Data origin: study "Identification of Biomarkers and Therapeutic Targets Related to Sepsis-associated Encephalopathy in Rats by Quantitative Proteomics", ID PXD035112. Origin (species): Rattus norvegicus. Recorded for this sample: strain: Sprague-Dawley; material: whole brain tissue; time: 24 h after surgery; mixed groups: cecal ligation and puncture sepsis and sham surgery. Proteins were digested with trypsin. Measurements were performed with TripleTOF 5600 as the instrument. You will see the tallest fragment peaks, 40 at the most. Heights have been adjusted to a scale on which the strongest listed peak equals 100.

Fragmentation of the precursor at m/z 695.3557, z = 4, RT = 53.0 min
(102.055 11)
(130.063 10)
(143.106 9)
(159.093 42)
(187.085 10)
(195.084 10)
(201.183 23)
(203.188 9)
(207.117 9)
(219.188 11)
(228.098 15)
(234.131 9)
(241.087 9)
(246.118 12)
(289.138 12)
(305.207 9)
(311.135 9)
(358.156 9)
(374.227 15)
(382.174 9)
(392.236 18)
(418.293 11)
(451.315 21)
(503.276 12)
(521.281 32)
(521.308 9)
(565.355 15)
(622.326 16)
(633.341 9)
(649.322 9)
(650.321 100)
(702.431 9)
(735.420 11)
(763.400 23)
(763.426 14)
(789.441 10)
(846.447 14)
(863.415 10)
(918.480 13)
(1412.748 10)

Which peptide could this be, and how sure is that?
[iTRAQ8plex]-SEEITTGSAWFSFLESHNK[iTRAQ8plex]
Posterior probability: 0.99

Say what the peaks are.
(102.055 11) [imm(E)]
(130.063 10) [?]
(143.106 9) [?]
(159.093 42) [imm(W)]
(187.085 10) [?]
(195.084 10) [?]
(201.183 23) [?]
(203.188 9) [?]
(207.117 9) [?]
(219.188 11) [?]
(228.098 15) [?]
(234.131 9) [?]
(241.087 9) [?]
(246.118 12) [?]
(289.138 12) [?]
(305.207 9) [intact tag]
(311.135 9) [?]
(358.156 9) [?]
(374.227 15) [?]
(382.174 9) [int(FSF)]
(392.236 18) [b1]
(418.293 11) [?]
(451.315 21) [y1]
(503.276 12) [b2-18]
(521.281 32) [b2]
(521.308 9) [?]
(565.355 15) [y2]
(622.326 16) [a3]
(633.341 9) [y8(2+)]
(649.322 9) [?]
(650.321 100) [b3]
(702.431 9) [y3]
(735.420 11) [?]
(763.400 23) [?]
(763.426 14) [b4]
(789.441 10) [y4]
(846.447 14) [b5-18]
(863.415 10) [?]
(918.480 13) [y5]
(1412.748 10) [y9]

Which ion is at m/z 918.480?
You are looking at y5 at m/z 918.480, which corresponds to the last 5 residues (ESHNK), charge 1+.

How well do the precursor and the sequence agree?
theoretical_mz=695.3603; error=-6.6 ppm.

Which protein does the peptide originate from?
Astrocytic phosphoprotein PEA-15 (Pea15, Q5U318), residues 36 to 54.